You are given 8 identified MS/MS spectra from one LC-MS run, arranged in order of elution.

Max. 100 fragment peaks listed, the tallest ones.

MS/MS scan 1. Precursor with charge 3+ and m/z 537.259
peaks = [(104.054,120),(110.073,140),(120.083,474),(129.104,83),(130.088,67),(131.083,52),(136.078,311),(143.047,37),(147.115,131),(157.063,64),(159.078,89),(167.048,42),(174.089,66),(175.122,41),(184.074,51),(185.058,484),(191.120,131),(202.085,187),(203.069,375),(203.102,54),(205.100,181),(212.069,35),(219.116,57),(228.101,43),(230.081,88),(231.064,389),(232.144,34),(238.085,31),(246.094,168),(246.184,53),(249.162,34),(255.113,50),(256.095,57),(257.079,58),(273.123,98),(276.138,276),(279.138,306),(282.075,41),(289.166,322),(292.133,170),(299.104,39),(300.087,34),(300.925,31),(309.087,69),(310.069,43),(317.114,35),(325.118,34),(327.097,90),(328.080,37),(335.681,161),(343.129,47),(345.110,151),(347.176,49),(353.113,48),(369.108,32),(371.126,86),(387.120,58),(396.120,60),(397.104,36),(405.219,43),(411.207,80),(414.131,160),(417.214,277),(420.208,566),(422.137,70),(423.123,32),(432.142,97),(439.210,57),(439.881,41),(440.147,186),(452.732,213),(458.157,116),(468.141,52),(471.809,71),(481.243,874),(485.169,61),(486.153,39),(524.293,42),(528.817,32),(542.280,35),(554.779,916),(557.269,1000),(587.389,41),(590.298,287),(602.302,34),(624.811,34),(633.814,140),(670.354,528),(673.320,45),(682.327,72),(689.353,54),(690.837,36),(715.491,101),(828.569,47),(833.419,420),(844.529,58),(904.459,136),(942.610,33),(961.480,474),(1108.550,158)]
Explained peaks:
ion	m/z
y1 +R	175.122
y2 +G	232.144
y3 +G	289.166
y4 +M	420.208
y5 +H	557.269
y5^2+	279.138
y6 +L	670.354
y6^2+	335.681
y7 +Y	833.419
y7^2+	417.214
y8 +A	904.459
y8^2+	452.732
y9 +G	961.480
y9^2+	481.243
y10 +F	1108.550
y10^2+	554.779
y11^2+ +A	590.298
AF-CO internal	191.120
DN-CO internal	202.085
FG internal	205.100
AF internal	219.116
DN internal	230.081
MGG internal	246.094
AFG internal	276.138
GAY internal	292.133
AAFG internal	347.176
GAYL internal	405.219
immonium M	104.054
immonium H	110.073
immonium F	120.083
immonium Y	136.078
Matches: {"EDNAAFGAYLHMGGR isolated at M+1": "85%", "anything else": "15%"}
Calculated mass: 1607.7151 Da
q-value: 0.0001
Species: Carnobacterium divergens

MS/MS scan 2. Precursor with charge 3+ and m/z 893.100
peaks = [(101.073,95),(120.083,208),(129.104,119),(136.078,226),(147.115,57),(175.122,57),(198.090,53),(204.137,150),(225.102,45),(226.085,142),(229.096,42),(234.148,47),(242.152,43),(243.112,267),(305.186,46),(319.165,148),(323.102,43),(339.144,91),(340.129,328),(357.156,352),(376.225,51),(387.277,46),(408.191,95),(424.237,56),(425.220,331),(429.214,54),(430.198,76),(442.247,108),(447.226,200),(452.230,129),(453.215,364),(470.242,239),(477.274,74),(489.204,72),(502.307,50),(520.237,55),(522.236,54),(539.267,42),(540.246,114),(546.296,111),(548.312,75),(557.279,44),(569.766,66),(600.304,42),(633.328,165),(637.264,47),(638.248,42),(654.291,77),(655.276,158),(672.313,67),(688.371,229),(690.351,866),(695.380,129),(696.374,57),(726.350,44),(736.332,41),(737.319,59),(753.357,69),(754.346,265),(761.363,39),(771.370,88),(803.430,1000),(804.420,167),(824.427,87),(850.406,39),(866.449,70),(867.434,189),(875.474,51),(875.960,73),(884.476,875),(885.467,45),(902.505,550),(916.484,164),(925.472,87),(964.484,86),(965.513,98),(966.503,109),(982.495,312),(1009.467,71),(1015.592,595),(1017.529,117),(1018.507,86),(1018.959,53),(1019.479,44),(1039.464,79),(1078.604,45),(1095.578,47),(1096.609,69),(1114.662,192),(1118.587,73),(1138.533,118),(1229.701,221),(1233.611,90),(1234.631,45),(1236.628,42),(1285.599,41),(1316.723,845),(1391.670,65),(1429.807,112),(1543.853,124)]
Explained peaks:
ion	m/z
y1 +R	175.122
y3 +VL	387.277
y4 +D	502.307
y6 +GE	688.371
y8 +LD	916.484
y9 +T	1017.529
y10 +T	1118.587
y11 +D	1233.611
y13 +SA	1391.670
b8	1039.464
b8^2+	520.237
b9 +V	1138.533
b9^2+	569.766
b10 +F	1285.599
y14-NH3^2+	761.363
y16-H2O^2+	867.434
immonium Q	101.073
immonium F	120.083
immonium Y	136.078
Matches: {"KEYFQDNNVFSADTTLDGEDVLR isolated at M+1": "90%"}
Calculated mass: 2675.2351 Da
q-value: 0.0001
Species: Carnobacterium maltaromaticum

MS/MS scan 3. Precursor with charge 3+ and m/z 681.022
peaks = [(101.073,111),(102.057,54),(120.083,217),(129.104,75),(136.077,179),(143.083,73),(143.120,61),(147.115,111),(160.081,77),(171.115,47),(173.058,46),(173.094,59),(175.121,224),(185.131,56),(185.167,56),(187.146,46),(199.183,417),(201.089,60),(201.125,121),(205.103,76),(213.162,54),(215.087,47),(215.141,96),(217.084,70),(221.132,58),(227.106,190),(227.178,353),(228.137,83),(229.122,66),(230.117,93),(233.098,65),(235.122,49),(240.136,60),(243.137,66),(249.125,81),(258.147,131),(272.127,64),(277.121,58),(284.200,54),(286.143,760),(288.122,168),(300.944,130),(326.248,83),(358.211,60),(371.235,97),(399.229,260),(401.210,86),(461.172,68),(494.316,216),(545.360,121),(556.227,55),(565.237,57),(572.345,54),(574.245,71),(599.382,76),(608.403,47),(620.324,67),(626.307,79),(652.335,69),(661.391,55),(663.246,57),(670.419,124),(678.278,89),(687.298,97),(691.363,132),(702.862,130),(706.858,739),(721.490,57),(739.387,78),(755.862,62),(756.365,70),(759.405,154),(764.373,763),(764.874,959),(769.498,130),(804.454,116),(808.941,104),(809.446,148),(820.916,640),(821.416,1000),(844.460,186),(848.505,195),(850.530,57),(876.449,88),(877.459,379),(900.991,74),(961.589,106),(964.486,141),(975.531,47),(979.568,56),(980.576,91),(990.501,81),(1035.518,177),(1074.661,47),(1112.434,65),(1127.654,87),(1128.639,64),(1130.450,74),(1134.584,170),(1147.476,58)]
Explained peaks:
ion	m/z
y1 +R	175.121
y4 +TIR	545.360
y12^2+	706.858
y13^2+ +D	764.373
y14^2+ +I	820.916
y15^2+ +L	877.459
b2 +GD	173.058
b3 +I	286.143
b4 +L	399.229
y13-NH3^2+	755.862
a3	258.147
a4	371.235
immonium E	102.057
immonium F	120.083
y13-NH3^2+ M+1	756.365
y13^2+ M+1	764.874
y14^2+ M+1	821.416
Matches: {"GDILIDGGNTFFEDTIRR isolated at M+2": "90%"}
Calculated mass: 2038.0120 Da
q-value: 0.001
Species: Carnobacterium maltaromaticum

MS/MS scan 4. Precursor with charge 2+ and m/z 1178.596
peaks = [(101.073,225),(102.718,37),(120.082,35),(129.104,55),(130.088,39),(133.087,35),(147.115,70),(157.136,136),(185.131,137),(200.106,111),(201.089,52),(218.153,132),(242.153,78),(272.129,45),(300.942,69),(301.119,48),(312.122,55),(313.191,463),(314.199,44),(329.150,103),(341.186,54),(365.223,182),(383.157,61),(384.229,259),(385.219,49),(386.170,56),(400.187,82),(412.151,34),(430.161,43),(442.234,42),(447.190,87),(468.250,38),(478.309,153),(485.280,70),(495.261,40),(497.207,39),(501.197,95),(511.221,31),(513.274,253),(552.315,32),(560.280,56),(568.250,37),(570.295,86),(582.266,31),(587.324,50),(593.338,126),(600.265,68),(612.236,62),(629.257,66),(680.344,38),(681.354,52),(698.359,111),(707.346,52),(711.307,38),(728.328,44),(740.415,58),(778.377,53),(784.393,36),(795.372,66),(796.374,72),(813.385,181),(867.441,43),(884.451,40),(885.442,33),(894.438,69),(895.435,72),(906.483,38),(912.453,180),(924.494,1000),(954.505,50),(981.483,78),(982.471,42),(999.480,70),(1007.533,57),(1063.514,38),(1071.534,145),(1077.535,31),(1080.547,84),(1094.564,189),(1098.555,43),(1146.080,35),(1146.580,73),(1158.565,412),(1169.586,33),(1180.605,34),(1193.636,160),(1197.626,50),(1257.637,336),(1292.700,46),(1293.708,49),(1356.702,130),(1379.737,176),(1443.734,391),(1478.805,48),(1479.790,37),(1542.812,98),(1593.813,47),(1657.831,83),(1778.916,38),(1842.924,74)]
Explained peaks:
ion	m/z
y1 +K	147.115
y2 +A	218.153
y3 +F	365.223
y4 +L	478.309
y5 +D	593.338
y6 +F	740.415
y8 +PS	924.494
y9 +M[Oxidation]	1071.534
y10 +S	1158.565
y11 +V	1257.637
y12 +V	1356.702
y13 +S	1443.734
y14 +V	1542.812
y15 +D	1657.831
y17 +GQ	1842.924
b2 +AL	185.131
b3 +Q	313.191
b4 +A	384.229
b5 +E	513.274
b6 +G	570.295
b7 +Q	698.359
b8 +D	813.385
b9 +V	912.453
b10 +S	999.480
b11 +V	1098.555
b12 +V	1197.626
y1-H2O	129.104
y1-NH3	130.088
y8-H2O	906.483
y9-CH4SO	1007.533
y10-CH4SO	1094.564
y11-CH4SO	1193.636
y12-CH4SO	1292.700
y13-CH4SO	1379.737
y14-CH4SO	1478.805
y16-H2O^2+	884.451
y17-CH4SO	1778.916
b5-H2O	495.261
b7-H2O	680.344
b8-H2O	795.372
b9-H2O	894.438
b9-NH3	895.435
b10-H2O	981.483
b11-H2O	1080.547
b12-NH3	1180.605
a2	157.136
a5	485.280
parent-NH3^2+	1169.586
QA internal	200.106
AE internal	201.089
LQ internal	242.153
GQD internal	301.119
QAE internal	329.150
QAEG internal	386.170
GQDV internal	400.187
EGQD internal	430.161
LQAE internal	442.234
PSFD internal	447.190
PSFDL internal	560.280
PSFDLF internal	707.346
immonium Q	101.073
immonium F	120.082
b8-H2O M+1	796.374
y12-CH4SO M+1	1293.708
Matches: {"ALQAEGQDVSVVSM[Oxidation]PSFDLFAK isolated at M+1": "99%"}
Calculated mass: 2354.1464 Da
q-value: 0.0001
Species: Carnobacterium maltaromaticum

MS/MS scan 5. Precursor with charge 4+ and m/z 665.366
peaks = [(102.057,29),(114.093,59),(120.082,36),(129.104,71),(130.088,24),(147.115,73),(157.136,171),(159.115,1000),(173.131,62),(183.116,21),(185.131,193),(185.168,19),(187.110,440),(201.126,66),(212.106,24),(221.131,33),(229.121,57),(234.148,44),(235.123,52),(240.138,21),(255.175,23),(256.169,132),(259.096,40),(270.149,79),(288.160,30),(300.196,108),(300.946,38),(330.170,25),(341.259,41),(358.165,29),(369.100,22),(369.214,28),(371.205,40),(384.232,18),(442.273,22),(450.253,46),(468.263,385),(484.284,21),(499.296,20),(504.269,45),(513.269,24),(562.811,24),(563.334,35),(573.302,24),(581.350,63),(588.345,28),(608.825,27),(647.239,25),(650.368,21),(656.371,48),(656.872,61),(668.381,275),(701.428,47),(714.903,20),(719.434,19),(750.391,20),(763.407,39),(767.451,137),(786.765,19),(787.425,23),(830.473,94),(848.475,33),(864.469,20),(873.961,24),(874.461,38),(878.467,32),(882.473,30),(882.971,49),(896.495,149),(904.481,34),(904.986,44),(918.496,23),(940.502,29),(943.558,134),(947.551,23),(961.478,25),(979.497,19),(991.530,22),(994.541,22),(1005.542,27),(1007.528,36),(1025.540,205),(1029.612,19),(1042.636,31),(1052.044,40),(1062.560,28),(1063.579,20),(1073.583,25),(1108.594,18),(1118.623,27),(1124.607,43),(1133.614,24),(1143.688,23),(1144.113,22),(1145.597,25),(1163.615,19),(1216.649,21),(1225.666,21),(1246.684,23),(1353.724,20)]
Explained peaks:
ion	m/z
y1 +K	147.115
y2 +S	234.148
y3 +H	371.205
y4 +P	468.263
y5 +L	581.350
y6 +S	668.381
y7 +V	767.451
y7^2+	384.232
y8 +E	896.495
y9 +E	1025.540
y9^2+	513.269
y10 +V	1124.607
y10^2+	562.811
y11 +T	1225.666
y13 +GA	1353.724
y18^2+	994.541
y19^2+ +D	1052.044
y20^2+ +I	1108.594
y22^3+ +AA	786.765
b2 +SV	187.110
b3 +L	300.196
b5 +AA	442.273
b22^2+	1144.113
y1-H2O	129.104
y1-NH3	130.088
y4-H2O	450.253
y5-H2O	563.334
y6-H2O	650.368
y9-H2O	1007.528
y9-H2O^2+	504.269
a2	159.115
LA-CO internal	157.136
TV-CO internal	173.131
TV-H2O internal	183.116
LA internal	185.131
TV internal	201.126
ID internal	229.121
PH internal	235.123
LAA internal	256.169
EE internal	259.096
IDT internal	330.170
VEE internal	358.165
immonium E	102.057
Matches: {"SVLAAIDTYKELGATVEEVSLPHSK isolated at M+1": "99%"}
Calculated mass: 2656.3960 Da
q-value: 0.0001
Species: Carnobacterium maltaromaticum

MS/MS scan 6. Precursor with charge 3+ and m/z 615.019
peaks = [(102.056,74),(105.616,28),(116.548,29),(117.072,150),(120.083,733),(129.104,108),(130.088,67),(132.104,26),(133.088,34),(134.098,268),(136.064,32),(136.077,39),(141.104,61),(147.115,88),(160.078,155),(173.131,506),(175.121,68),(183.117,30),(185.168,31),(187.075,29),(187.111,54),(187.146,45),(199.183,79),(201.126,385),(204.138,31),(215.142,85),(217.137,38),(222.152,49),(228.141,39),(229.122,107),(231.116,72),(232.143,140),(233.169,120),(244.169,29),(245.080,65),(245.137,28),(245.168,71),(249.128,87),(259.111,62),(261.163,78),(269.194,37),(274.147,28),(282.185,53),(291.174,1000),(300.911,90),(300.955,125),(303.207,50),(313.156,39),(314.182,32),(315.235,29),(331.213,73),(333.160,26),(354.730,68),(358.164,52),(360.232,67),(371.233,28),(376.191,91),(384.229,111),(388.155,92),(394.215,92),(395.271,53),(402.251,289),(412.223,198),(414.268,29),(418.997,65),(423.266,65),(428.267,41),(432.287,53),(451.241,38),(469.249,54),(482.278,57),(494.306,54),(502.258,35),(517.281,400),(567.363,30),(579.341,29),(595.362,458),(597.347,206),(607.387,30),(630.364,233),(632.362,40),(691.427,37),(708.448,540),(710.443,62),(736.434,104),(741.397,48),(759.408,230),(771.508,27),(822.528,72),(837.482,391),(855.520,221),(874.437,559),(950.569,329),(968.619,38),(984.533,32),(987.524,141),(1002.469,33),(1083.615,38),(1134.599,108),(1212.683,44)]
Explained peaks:
ion	m/z
y1 +R	175.121
y2 +G	232.143
y3 +V	331.213
y4 +A	402.251
y5 +D	517.281
y6 +I	630.364
y7 +E	759.408
y8 +D	874.437
y9 +I	987.524
y10 +F	1134.599
b3 +KNA	314.182
b5 +PA	482.278
b6 +I	595.362
b7 +I	708.448
b7^2+	354.730
b8 +F	855.520
b8^2+	428.267
b11 +IDE	1212.683
y7-H2O	741.397
b4-NH3	394.215
b7-NH3	691.427
DA internal	187.075
ID-CO internal	201.126
ID internal	229.122
IF-CO internal	233.169
DE internal	245.080
IF internal	261.163
PAI internal	282.185
IDE internal	358.164
FID internal	376.191
PAII internal	395.271
immonium E	102.056
immonium F	120.083
Matches: {"KNAPAIIFIDEIDAVGR isolated at M+1": "99%"}
Calculated mass: 1841.0047 Da
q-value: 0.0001

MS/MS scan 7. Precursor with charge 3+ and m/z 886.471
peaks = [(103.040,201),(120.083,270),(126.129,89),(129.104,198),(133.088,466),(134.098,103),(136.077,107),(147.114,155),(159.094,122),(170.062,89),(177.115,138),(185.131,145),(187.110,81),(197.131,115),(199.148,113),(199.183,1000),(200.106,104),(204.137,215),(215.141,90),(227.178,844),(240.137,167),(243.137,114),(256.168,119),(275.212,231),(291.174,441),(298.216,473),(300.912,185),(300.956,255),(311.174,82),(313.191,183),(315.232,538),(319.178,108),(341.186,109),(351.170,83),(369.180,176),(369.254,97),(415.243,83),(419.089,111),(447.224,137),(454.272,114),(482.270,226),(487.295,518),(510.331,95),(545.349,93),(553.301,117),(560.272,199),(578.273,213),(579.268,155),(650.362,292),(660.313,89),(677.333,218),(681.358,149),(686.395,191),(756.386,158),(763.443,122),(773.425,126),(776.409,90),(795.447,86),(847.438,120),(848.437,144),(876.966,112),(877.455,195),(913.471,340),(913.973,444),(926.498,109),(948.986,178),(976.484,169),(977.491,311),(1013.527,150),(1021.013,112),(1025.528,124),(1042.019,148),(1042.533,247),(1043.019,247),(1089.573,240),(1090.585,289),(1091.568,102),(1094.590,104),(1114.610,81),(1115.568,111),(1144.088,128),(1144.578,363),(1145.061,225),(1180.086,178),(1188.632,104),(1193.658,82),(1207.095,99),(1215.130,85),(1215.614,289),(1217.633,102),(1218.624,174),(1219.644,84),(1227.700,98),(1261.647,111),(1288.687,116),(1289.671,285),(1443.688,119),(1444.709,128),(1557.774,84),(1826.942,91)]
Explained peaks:
ion	m/z
y1 +K	147.114
y2 +K	275.212
y4 +PD	487.295
y5 +Y	650.362
y6 +I	763.443
y7 +Y	926.498
y8 +S	1013.527
y9 +M	1144.578
y10 +A	1215.614
y12 +NN	1443.688
y16^2+	913.471
y17^2+ +A	948.986
y19^2+ +GE	1042.019
y20^2+ +F	1115.568
y21^2+ +G	1144.088
y23^2+ +AA	1215.130
b2 +LI	227.178
b3 +A	298.216
b4 +A	369.254
y1-H2O	129.104
y3-NH3^2+	187.110
a2	199.183
AAG internal	200.106
IAA internal	256.168
IAAG internal	313.191
PDK internal	341.186
immonium F	120.083
immonium Y	136.077
y16^2+ M+1	913.973
Matches: {"LIAAGFGEAPTAINNAMSYIYPDKK isolated at M+2": "95%"}
Calculated mass: 2654.3414 Da
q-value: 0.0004
Species: Carnobacterium maltaromaticum

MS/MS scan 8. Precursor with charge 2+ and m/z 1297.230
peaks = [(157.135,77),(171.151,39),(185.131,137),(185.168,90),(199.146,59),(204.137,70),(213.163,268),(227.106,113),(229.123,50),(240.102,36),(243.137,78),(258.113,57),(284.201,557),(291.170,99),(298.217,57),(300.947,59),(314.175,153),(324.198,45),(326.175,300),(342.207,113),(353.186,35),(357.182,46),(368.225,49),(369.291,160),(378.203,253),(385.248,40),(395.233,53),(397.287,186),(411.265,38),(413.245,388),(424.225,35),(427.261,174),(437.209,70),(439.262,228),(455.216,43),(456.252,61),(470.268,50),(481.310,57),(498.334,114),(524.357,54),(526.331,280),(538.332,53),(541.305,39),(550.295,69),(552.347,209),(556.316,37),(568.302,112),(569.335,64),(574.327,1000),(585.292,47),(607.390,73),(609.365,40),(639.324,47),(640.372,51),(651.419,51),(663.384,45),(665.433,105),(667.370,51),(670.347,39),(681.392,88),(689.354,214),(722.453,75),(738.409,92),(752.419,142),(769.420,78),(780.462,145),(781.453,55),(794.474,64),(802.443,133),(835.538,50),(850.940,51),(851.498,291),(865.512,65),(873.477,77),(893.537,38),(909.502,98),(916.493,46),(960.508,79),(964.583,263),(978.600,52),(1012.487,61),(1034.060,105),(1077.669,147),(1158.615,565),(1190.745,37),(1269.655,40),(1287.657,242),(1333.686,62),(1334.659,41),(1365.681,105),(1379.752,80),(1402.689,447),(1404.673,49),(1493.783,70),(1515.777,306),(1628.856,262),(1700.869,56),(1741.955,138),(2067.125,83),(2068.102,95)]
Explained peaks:
ion	m/z
y2 +GK	204.137
y3 +S	291.170
y4 +S	378.203
y6 +PV	574.327
y7 +D	689.354
y8 +L	802.443
y9 +A	873.477
y10 +S	960.508
y12 +PT	1158.615
y13 +E	1287.657
y14 +D	1402.689
y15 +L	1515.777
y16 +L	1628.856
y17 +I	1741.955
y20 +PEV	2067.125
y20^2+	1034.060
b2 +VL	213.163
b3 +A	284.201
b4 +I	397.287
b5 +E	526.331
b8 +PEV	851.498
b9 +I	964.583
b10 +L	1077.669
b11 +L	1190.745
y6-H2O	556.316
y13-H2O	1269.655
a2	185.168
a4	369.291
a5	498.334
LA-CO internal	157.135
LA internal	185.131
EP internal	227.106
EV internal	229.123
IE internal	243.137
LAI internal	298.217
AIE internal	314.175
EVI-H2O internal	324.198
PEV internal	326.175
EVI internal	342.207
PTSA internal	357.182
LAIE internal	427.261
PEVI internal	439.262
EPEV internal	455.216
PTSAL internal	470.268
PEVIL internal	552.347
PTSALD internal	585.292
PEVILL internal	665.433
Matches: {"VLAIEPEVILLDEPTSALDPVSSGK isolated at M+1": "99%"}
Calculated mass: 2591.3946 Da
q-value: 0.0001
Species: Carnobacterium maltaromaticum

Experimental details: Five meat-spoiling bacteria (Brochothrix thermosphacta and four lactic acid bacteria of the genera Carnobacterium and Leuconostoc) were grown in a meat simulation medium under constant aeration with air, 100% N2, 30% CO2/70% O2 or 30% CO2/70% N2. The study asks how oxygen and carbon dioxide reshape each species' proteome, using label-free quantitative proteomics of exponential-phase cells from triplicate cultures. Proteins were subjected to digestion with trypsin. How were the spectra acquired? On Q Exactive HF-X, using HCD.